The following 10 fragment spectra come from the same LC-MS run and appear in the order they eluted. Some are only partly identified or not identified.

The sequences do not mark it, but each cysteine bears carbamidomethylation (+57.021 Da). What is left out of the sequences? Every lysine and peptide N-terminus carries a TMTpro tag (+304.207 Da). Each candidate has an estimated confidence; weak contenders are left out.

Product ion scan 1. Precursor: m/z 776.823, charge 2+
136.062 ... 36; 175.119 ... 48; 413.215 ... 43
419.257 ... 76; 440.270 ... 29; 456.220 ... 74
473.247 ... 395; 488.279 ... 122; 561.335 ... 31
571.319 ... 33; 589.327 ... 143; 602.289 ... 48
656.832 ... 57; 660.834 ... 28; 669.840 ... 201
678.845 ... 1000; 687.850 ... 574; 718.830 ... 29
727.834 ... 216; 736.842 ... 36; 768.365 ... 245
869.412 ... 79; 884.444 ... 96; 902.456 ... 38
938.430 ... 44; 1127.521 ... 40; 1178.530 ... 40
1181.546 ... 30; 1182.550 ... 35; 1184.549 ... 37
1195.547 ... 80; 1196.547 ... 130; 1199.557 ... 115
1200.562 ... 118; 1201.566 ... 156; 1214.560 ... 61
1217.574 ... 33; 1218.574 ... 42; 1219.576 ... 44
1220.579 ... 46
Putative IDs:
#1 NS[Phospho]TPS[Phospho]EPGSGR (near certain, 98%)
Chemical formula: C50[13C]7H96N16[15N]2O28P2; Theoretical neutral mass: 1551.6292 Da; Bonds covered: 4 of 10; Precursor neutral mass: 1551.631 Da; Order not fixed by the main ion series: S2-S5, P7-G10
Fragment assignments:
136.062 ... 36 <?>; 175.119 ... 48 <y1>; 413.215 ... 43 <?>
419.257 ... 76 <b1>; 440.270 ... 29 <?>; 456.220 ... 74 <y5-NH3>
473.247 ... 395 <y5>; 488.279 ... 122 <b2-H3PO4>; 561.335 ... 31 <?>
571.319 ... 33 <?>; 589.327 ... 143 <b3-H3PO4>; 602.289 ... 48 <y6>
656.832 ... 57 <?>; 660.834 ... 28 <?>; 669.840 ... 201 <?>
678.845 ... 1000 <?>; 687.850 ... 574 <?>; 718.830 ... 29 <?>
727.834 ... 216 <parent-H3PO4++>; 736.842 ... 36 <?>; 768.365 ... 245 <y8-H3PO4>
869.412 ... 79 <y9-H3PO4>; 884.444 ... 96 <?>; 902.456 ... 38 <?>
938.430 ... 44 <?>; 1127.521 ... 40 <?>; 1178.530 ... 40 <?>
1181.546 ... 30 <?>; 1182.550 ... 35 <?>; 1184.549 ... 37 <?>
1195.547 ... 80 <?>; 1196.547 ... 130 <?>; 1199.557 ... 115 <?>
1200.562 ... 118 <?>; 1201.566 ... 156 <?>; 1214.560 ... 61 <?>
1217.574 ... 33 <?>; 1218.574 ... 42 <?>; 1219.576 ... 44 <?>
1220.579 ... 46 <?>

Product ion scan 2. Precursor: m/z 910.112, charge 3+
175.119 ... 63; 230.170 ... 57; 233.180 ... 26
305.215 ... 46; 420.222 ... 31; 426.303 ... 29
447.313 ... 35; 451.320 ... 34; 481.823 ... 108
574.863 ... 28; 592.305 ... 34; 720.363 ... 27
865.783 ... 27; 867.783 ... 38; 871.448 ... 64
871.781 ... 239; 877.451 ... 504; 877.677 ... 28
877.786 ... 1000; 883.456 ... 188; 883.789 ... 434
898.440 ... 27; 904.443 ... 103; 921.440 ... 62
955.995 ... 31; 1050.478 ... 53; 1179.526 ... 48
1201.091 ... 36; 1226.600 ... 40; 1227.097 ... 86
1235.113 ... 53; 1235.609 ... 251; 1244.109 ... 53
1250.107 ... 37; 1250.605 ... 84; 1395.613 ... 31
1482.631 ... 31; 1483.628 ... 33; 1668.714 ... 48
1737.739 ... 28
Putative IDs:
#1 KRS[Phospho]WSSEEESNQATGTSR (near certain, 99%)
Chemical formula: C97[13C]14H181N30[15N]4O43P; Theoretical neutral mass: 2727.3110 Da; Bonds covered: 10 of 17; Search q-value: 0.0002; Precursor neutral mass: 2727.314 Da; Order not fixed by the main ion series: K1-R2, S5-E7, S10-N11, A13-T14, G15-S17
Fragment assignments:
175.119 ... 63 <y1>; 230.170 ... 57 <?>; 233.180 ... 26 <?>
305.215 ... 46 <tag ion>; 420.222 ... 31 <y4>; 426.303 ... 29 <?>
447.313 ... 35 <b2++>; 451.320 ... 34 <?>; 481.823 ... 108 <b3-H3PO4++>
574.863 ... 28 <b4-H3PO4++>; 592.305 ... 34 <y6>; 720.363 ... 27 <y7>
865.783 ... 27 <?>; 867.783 ... 38 <?>; 871.448 ... 64 <?>
871.781 ... 239 <?>; 877.451 ... 504 <parent-H3PO4+++>; 877.677 ... 28 <?>
877.786 ... 1000 <parent-H3PO4+++ isotope>; 883.456 ... 188 <?>; 883.789 ... 434 <?>
898.440 ... 27 <?>; 904.443 ... 103 <b9++>; 921.440 ... 62 <y9>
955.995 ... 31 <b11-H3PO4++>; 1050.478 ... 53 <y10>; 1179.526 ... 48 <y11>
1201.091 ... 36 <?>; 1226.600 ... 40 <?>; 1227.097 ... 86 <?>
1235.113 ... 53 <?>; 1235.609 ... 251 <?>; 1244.109 ... 53 <?>
1250.107 ... 37 <?>; 1250.605 ... 84 <?>; 1395.613 ... 31 <?>
1482.631 ... 31 <y14>; 1483.628 ... 33 <y14 isotope>; 1668.714 ... 48 <y15>
1737.739 ... 28 <y16-H3PO4>

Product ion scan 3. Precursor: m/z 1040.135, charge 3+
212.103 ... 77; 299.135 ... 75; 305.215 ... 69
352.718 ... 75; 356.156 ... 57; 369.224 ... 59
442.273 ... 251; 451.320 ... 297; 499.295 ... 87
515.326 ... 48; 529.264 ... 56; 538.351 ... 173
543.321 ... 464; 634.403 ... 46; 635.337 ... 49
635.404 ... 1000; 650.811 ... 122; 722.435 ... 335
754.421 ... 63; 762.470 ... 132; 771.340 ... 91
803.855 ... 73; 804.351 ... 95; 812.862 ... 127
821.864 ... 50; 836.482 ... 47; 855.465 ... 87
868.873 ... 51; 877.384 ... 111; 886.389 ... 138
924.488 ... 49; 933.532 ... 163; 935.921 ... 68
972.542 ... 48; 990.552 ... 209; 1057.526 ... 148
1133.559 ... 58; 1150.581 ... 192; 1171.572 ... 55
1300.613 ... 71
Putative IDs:
#1 HTPNTSDNEGS[Phospho]DTEVCGPNSPSK (very likely, 90%)
#2 HTPNTSDNEGSDT[Phospho]EVCGPNSPSK (long shot, 10%)
The peaks do not settle the modification site.
Chemical formula: C111[13C]14H199N32[15N]4O52PS; Theoretical neutral mass: 3117.3843 Da; Bonds covered: 15 of 22; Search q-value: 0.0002; Precursor neutral mass: 3117.383 Da; Order not fixed by the main ion series: P3-N4, S6-D7, G10-V15
Fragment assignments for the first candidate:
212.103 ... 77 <internal PN>; 299.135 ... 75 <internal PNS>; 305.215 ... 69 <tag ion>
352.718 ... 75 <y4-H2O++>; 356.156 ... 57 <internal GPNS>; 369.224 ... 59 <?>
442.273 ... 251 <b1>; 451.320 ... 297 <y1>; 499.295 ... 87 <?>
515.326 ... 48 <a2>; 529.264 ... 56 <b7++>; 538.351 ... 173 <y2>
543.321 ... 464 <b2>; 634.403 ... 46 <?>; 635.337 ... 49 <?>
635.404 ... 1000 <y3>; 650.811 ... 122 <b9++>; 722.435 ... 335 <y4>
754.421 ... 63 <b4>; 762.470 ... 132 <?>; 771.340 ... 91 <b12-H3PO4++>
803.855 ... 73 <?>; 804.351 ... 95 <?>; 812.862 ... 127 <?>
821.864 ... 50 <b13-H3PO4++>; 836.482 ... 47 <y5>; 855.465 ... 87 <b5>
868.873 ... 51 <?>; 877.384 ... 111 <?>; 886.389 ... 138 <b14-H3PO4++>
924.488 ... 49 <b6-H2O>; 933.532 ... 163 <y6>; 935.921 ... 68 <b15-H3PO4++>
972.542 ... 48 <y7-H2O>; 990.552 ... 209 <y7>; 1057.526 ... 148 <b7>
1133.559 ... 58 <y8-NH3>; 1150.581 ... 192 <y8>; 1171.572 ... 55 <b8>
1300.613 ... 71 <b9>

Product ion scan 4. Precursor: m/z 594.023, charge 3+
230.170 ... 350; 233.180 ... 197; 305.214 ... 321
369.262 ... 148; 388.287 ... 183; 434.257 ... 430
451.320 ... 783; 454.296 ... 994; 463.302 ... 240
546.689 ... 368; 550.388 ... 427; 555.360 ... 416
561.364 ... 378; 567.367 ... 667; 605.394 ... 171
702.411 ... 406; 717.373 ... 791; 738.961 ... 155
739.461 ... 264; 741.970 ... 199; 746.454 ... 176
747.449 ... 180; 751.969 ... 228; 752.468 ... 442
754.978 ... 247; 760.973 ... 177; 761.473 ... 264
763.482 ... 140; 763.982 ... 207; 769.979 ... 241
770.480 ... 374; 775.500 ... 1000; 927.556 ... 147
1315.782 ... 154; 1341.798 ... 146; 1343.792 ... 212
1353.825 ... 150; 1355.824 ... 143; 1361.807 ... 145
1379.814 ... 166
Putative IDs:
#1 KTS[Phospho]PQVK (near certain, 98%)
Chemical formula: C58[13C]21H138N13[15N]6O23P; Theoretical neutral mass: 1779.0477 Da; Bonds covered: 4 of 6; Precursor neutral mass: 1779.047 Da; Order not fixed by the main ion series: T2-S3, P4-Q5
Fragment assignments:
230.170 ... 350 <?>; 233.180 ... 197 <?>; 305.214 ... 321 <tag ion>
369.262 ... 148 <b1++>; 388.287 ... 183 <?>; 434.257 ... 430 <?>
451.320 ... 783 <y1>; 454.296 ... 994 <b3-H3PO4++>; 463.302 ... 240 <?>
546.689 ... 368 <?>; 550.388 ... 427 <y2>; 555.360 ... 416 <?>
561.364 ... 378 <parent-H3PO4+++>; 567.367 ... 667 <?>; 605.394 ... 171 <?>
702.411 ... 406 <?>; 717.373 ... 791 <?>; 738.961 ... 155 <?>
739.461 ... 264 <?>; 741.970 ... 199 <?>; 746.454 ... 176 <?>
747.449 ... 180 <?>; 751.969 ... 228 <?>; 752.468 ... 442 <?>
754.978 ... 247 <?>; 760.973 ... 177 <?>; 761.473 ... 264 <?>
763.482 ... 140 <?>; 763.982 ... 207 <?>; 769.979 ... 241 <?>
770.480 ... 374 <?>; 775.500 ... 1000 <y4>; 927.556 ... 147 <?>
1315.782 ... 154 <?>; 1341.798 ... 146 <?>; 1343.792 ... 212 <?>
1353.825 ... 150 <?>; 1355.824 ... 143 <?>; 1361.807 ... 145 <?>
1379.814 ... 166 <?>

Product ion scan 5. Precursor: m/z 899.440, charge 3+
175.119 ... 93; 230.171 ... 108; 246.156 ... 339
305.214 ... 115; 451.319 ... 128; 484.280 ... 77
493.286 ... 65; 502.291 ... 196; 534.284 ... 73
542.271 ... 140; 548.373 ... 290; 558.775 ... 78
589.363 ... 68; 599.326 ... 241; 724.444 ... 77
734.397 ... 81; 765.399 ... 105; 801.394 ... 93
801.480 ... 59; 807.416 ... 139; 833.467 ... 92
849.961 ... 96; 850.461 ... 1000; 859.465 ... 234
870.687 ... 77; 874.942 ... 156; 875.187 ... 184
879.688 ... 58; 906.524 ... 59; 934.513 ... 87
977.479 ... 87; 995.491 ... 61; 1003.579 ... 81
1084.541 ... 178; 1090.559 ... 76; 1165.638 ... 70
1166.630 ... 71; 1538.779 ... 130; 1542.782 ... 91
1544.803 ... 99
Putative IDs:
#1 SASQESTLSDDST[Phospho]PPSSSPK (long shot, 30%)
#2 SASQESTLS[Phospho]DDSTPPSSSPK (long shot, 25%)
#3 SASQESTLSDDS[Phospho]TPPSSSPK (long shot, 20%)
#4 SASQES[Phospho]TLSDDSTPPSSSPK (long shot, 5%)
#5 anything else (long shot, 20%)
The peaks do not settle the modification site.
Precursor neutral mass: 2695.298 Da
Fragment assignments for the first candidate:
175.119 ... 93 <?>; 230.171 ... 108 <?>; 246.156 ... 339 <?>
305.214 ... 115 <tag ion>; 451.319 ... 128 <y1>; 484.280 ... 77 <?>
493.286 ... 65 <y7-H2O++>; 502.291 ... 196 <y7++>; 534.284 ... 73 <?>
542.271 ... 140 <?>; 548.373 ... 290 <y2>; 558.775 ... 78 <?>
589.363 ... 68 <?>; 599.326 ... 241 <?>; 724.444 ... 77 <?>
734.397 ... 81 <?>; 765.399 ... 105 <?>; 801.394 ... 93 <?>
801.480 ... 59 <?>; 807.416 ... 139 <b5>; 833.467 ... 92 <?>
849.961 ... 96 <?>; 850.461 ... 1000 <?>; 859.465 ... 234 <?>
870.687 ... 77 <?>; 874.942 ... 156 <?>; 875.187 ... 184 <?>
879.688 ... 58 <?>; 906.524 ... 59 <y6>; 934.513 ... 87 <?>
977.479 ... 87 <b7-H2O>; 995.491 ... 61 <b7>; 1003.579 ... 81 <y7>
1084.541 ... 178 <?>; 1090.559 ... 76 <b8-H2O>; 1165.638 ... 70 <?>
1166.630 ... 71 <?>; 1538.779 ... 130 <?>; 1542.782 ... 91 <?>
1544.803 ... 99 <?>

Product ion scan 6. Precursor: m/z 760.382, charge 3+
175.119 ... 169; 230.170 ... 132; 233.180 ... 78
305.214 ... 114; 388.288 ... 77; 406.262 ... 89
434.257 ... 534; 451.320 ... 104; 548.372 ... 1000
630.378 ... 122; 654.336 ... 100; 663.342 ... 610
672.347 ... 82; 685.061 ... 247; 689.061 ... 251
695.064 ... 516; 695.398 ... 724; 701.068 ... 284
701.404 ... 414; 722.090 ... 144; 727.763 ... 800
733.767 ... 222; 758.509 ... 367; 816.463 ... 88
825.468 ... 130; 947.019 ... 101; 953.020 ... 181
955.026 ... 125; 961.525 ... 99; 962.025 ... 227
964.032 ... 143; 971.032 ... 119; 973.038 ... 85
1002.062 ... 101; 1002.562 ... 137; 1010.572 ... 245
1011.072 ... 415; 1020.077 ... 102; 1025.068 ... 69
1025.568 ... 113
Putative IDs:
#1 EPVANS[Phospho]RESS[Phospho]PLPK (toss-up, 45%)
#2 EPVANSRES[Phospho]S[Phospho]PLPK (long shot, 35%)
#3 EPVANS[Phospho]RES[Phospho]SPLPK (long shot, 10%)
The peaks do not settle the modification site.
Precursor neutral mass: 2278.124 Da
Fragment assignments for the first candidate:
175.119 ... 169 <?>; 230.170 ... 132 <?>; 233.180 ... 78 <?>
305.214 ... 114 <tag ion>; 388.288 ... 77 <?>; 406.262 ... 89 <a1>
434.257 ... 534 <b1>; 451.320 ... 104 <y1>; 548.372 ... 1000 <y2>
630.378 ... 122 <b3>; 654.336 ... 100 <?>; 663.342 ... 610 <?>
672.347 ... 82 <?>; 685.061 ... 247 <?>; 689.061 ... 251 <?>
695.064 ... 516 <?>; 695.398 ... 724 <?>; 701.068 ... 284 <?>
701.404 ... 414 <?>; 722.090 ... 144 <?>; 727.763 ... 800 <?>
733.767 ... 222 <?>; 758.509 ... 367 <y4>; 816.463 ... 88 <?>
825.468 ... 130 <?>; 947.019 ... 101 <?>; 953.020 ... 181 <?>
955.026 ... 125 <?>; 961.525 ... 99 <?>; 962.025 ... 227 <?>
964.032 ... 143 <?>; 971.032 ... 119 <?>; 973.038 ... 85 <?>
1002.062 ... 101 <?>; 1002.562 ... 137 <?>; 1010.572 ... 245 <?>
1011.072 ... 415 <?>; 1020.077 ... 102 <?>; 1025.068 ... 69 <?>
1025.568 ... 113 <?>

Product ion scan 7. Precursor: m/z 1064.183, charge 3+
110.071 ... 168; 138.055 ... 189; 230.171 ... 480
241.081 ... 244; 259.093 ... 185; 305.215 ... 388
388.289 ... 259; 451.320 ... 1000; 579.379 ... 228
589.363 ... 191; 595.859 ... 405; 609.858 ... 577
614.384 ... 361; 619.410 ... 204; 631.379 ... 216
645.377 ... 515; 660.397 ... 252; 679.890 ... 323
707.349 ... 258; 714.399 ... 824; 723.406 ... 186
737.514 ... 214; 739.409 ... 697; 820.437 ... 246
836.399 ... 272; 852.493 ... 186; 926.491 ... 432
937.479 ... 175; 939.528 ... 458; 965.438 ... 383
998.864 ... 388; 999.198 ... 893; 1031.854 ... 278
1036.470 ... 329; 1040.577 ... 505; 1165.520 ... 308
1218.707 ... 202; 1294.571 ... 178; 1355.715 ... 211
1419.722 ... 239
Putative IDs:
#1 KSEAGHAS[Phospho]S[Phospho]PDSEVTSLCQK (likely, 80%)
#2 KSEAGHAS[Phospho]SPDS[Phospho]EVTSLCQK (long shot, 10%)
#3 KSEAGHASS[Phospho]PDS[Phospho]EVTSLCQK (long shot, 5%)
The peaks do not settle the modification site.
Precursor neutral mass: 3189.527 Da
Fragment assignments for the first candidate:
110.071 ... 168 <immonium H>; 138.055 ... 189 <?>; 230.171 ... 480 <?>
241.081 ... 244 <?>; 259.093 ... 185 <?>; 305.215 ... 388 <tag ion>
388.289 ... 259 <?>; 451.320 ... 1000 <y1>; 579.379 ... 228 <y2>
589.363 ... 191 <?>; 595.859 ... 405 <?>; 609.858 ... 577 <b6++>
614.384 ... 361 <?>; 619.410 ... 204 <?>; 631.379 ... 216 <?>
645.377 ... 515 <b7++>; 660.397 ... 252 <?>; 679.890 ... 323 <b8-H3PO4++>
707.349 ... 258 <?>; 714.399 ... 824 <?>; 723.406 ... 186 <?>
737.514 ... 214 <b1>; 739.409 ... 697 <y3>; 820.437 ... 246 <?>
836.399 ... 272 <?>; 852.493 ... 186 <y4>; 926.491 ... 432 <?>
937.479 ... 175 <?>; 939.528 ... 458 <y5>; 965.438 ... 383 <?>
998.864 ... 388 <?>; 999.198 ... 893 <?>; 1031.854 ... 278 <?>
1036.470 ... 329 <?>; 1040.577 ... 505 <y6>; 1165.520 ... 308 <?>
1218.707 ... 202 <b6>; 1294.571 ... 178 <?>; 1355.715 ... 211 <y9>
1419.722 ... 239 <?>

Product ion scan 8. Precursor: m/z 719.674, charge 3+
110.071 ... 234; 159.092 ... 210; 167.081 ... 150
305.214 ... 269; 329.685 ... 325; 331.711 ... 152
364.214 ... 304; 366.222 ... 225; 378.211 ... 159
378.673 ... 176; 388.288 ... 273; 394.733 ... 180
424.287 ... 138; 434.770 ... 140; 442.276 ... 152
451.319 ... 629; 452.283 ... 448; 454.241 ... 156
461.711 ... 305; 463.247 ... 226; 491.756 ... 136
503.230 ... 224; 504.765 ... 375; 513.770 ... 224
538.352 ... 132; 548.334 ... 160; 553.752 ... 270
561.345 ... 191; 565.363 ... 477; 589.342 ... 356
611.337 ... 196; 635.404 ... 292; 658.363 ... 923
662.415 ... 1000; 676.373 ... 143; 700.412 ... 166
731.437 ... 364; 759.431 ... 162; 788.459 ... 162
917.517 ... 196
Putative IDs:
#1 FHS[Phospho]PSTTWS[Phospho]PNK (very likely, 95%)
Chemical formula: C79[13C]14H141N19[15N]4O31P2; Theoretical neutral mass: 2155.9990 Da; Bonds covered: 6 of 11; Precursor neutral mass: 2156.000 Da; Order not fixed by the main ion series: P4-S9
Fragment assignments:
110.071 ... 234 <immonium H>; 159.092 ... 210 <immonium W>; 167.081 ... 150 <?>
305.214 ... 269 <tag ion>; 329.685 ... 325 <b3-H3PO4++>; 331.711 ... 152 <y3++>
364.214 ... 304 <?>; 366.222 ... 225 <y4-H3PO4++>; 378.211 ... 159 <b4-H3PO4++>
378.673 ... 176 <b3++>; 388.288 ... 273 <?>; 394.733 ... 180 <?>
424.287 ... 138 <a1>; 434.770 ... 140 <?>; 442.276 ... 152 <?>
451.319 ... 629 <y1>; 452.283 ... 448 <b1>; 454.241 ... 156 <?>
461.711 ... 305 <b5-H2O++>; 463.247 ... 226 <?>; 491.756 ... 136 <?>
503.230 ... 224 <?>; 504.765 ... 375 <?>; 513.770 ... 224 <?>
538.352 ... 132 <?>; 548.334 ... 160 <y2-NH3>; 553.752 ... 270 <?>
561.345 ... 191 <a2>; 565.363 ... 477 <y2>; 589.342 ... 356 <b2>
611.337 ... 196 <?>; 635.404 ... 292 <?>; 658.363 ... 923 <b3-H3PO4>
662.415 ... 1000 <y3>; 676.373 ... 143 <?>; 700.412 ... 166 <?>
731.437 ... 364 <y4-H3PO4>; 759.431 ... 162 <?>; 788.459 ... 162 <?>
917.517 ... 196 <y5-H3PO4>

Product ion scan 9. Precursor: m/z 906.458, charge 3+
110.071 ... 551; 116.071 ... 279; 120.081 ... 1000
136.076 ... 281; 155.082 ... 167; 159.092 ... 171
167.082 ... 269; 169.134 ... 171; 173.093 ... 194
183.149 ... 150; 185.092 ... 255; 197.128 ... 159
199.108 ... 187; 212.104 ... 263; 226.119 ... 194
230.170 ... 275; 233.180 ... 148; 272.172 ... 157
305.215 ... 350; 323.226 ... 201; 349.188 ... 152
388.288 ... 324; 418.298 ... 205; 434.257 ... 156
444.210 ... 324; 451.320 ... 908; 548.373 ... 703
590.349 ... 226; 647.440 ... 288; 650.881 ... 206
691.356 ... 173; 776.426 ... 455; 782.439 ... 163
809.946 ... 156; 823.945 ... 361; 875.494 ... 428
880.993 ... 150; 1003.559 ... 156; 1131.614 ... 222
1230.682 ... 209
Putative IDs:
#1 EVGWVQQVPNATT[Phospho]PPATLPSSGP (toss-up, 60%)
#2 EVGWVQQVPNATTPPAT[Phospho]LPSSGP (long shot, 15%)
#3 EVGWVQQVPNAT[Phospho]TPPATLPSSGP (long shot, 10%)
The peaks do not settle the modification site.
Precursor neutral mass: 2716.352 Da
Fragment assignments for the first candidate:
110.071 ... 551 <?>; 116.071 ... 279 <y1>; 120.081 ... 1000 <?>
136.076 ... 281 <?>; 155.082 ... 167 <y2-H2O>; 159.092 ... 171 <immonium W>
167.082 ... 269 <?>; 169.134 ... 171 <?>; 173.093 ... 194 <y2>
183.149 ... 150 <?>; 185.092 ... 255 <?>; 197.128 ... 159 <?>
199.108 ... 187 <?>; 212.104 ... 263 <?>; 226.119 ... 194 <?>
230.170 ... 275 <?>; 233.180 ... 148 <?>; 272.172 ... 157 <?>
305.215 ... 350 <tag ion>; 323.226 ... 201 <?>; 349.188 ... 152 <?>
388.288 ... 324 <?>; 418.298 ... 205 <?>; 434.257 ... 156 <b1>
444.210 ... 324 <y5>; 451.320 ... 908 <?>; 548.373 ... 703 <?>
590.349 ... 226 <b3>; 647.440 ... 288 <?>; 650.881 ... 206 <?>
691.356 ... 173 <?>; 776.426 ... 455 <b4>; 782.439 ... 163 <?>
809.946 ... 156 <?>; 823.945 ... 361 <?>; 875.494 ... 428 <b5>
880.993 ... 150 <?>; 1003.559 ... 156 <b6>; 1131.614 ... 222 <b7>
1230.682 ... 209 <b8>

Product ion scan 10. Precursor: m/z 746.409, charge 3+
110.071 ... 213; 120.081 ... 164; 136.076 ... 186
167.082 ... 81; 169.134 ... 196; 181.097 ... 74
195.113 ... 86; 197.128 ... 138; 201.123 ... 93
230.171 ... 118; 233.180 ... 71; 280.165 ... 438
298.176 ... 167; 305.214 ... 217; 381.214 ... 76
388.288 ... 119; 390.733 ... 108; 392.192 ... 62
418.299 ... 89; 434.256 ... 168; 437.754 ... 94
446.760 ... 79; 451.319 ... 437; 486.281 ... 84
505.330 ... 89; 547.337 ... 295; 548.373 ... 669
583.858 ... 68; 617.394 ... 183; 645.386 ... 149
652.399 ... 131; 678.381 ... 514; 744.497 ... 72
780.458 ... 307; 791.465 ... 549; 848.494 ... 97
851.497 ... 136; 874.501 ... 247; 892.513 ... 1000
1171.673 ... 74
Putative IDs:
#1 EIMLTPVTVAYS[Phospho]PK (near certain, 99%)
Chemical formula: C87[13C]14H168N17[15N]4O30PS; Theoretical neutral mass: 2236.2075 Da; Bonds covered: 7 of 13; Precursor neutral mass: 2236.205 Da; Order not fixed by the main ion series: P6-S12
Fragment assignments:
110.071 ... 213 <?>; 120.081 ... 164 <?>; 136.076 ... 186 <immonium Y>
167.082 ... 81 <?>; 169.134 ... 196 <internal PV-CO>; 181.097 ... 74 <?>
195.113 ... 86 <?>; 197.128 ... 138 <internal PV>; 201.123 ... 93 <internal VT>
230.171 ... 118 <?>; 233.180 ... 71 <?>; 280.165 ... 438 <internal TPV-H2O>
298.176 ... 167 <internal TPV>; 305.214 ... 217 <tag ion>; 381.214 ... 76 <?>
388.288 ... 119 <?>; 390.733 ... 108 <y4-H3PO4++>; 392.192 ... 62 <?>
418.299 ... 89 <?>; 434.256 ... 168 <b1>; 437.754 ... 94 <?>
446.760 ... 79 <?>; 451.319 ... 437 <y1>; 486.281 ... 84 <?>
505.330 ... 89 <?>; 547.337 ... 295 <b2>; 548.373 ... 669 <y2>
583.858 ... 68 <?>; 617.394 ... 183 <y3-H3PO4>; 645.386 ... 149 <?>
652.399 ... 131 <?>; 678.381 ... 514 <b3>; 744.497 ... 72 <?>
780.458 ... 307 <y4-H3PO4>; 791.465 ... 549 <b4>; 848.494 ... 97 <?>
851.497 ... 136 <y5-H3PO4>; 874.501 ... 247 <b5-H2O>; 892.513 ... 1000 <b5>
1171.673 ... 74 <b8-H2O>

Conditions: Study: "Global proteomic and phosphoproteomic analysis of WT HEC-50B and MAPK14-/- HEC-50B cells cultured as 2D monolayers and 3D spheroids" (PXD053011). The origin of the sample is Homo sapiens. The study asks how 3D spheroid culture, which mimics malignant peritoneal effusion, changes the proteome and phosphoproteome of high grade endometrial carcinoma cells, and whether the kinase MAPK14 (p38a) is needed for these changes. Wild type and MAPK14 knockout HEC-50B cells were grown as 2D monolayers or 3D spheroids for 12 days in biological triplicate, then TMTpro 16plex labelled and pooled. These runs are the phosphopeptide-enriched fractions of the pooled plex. Recorded for this sample: strain: HEC-50B; material: cells; time: 12 days culture; extract: phosphopeptides (Fe-NTA enrichment); mixed conditions: wild type and MAPK14 knockout, 2D monolayer and 3D spheroid; fraction: 1. Enzyme: trypsin. Acquisition: HCD on Orbitrap Exploris 480.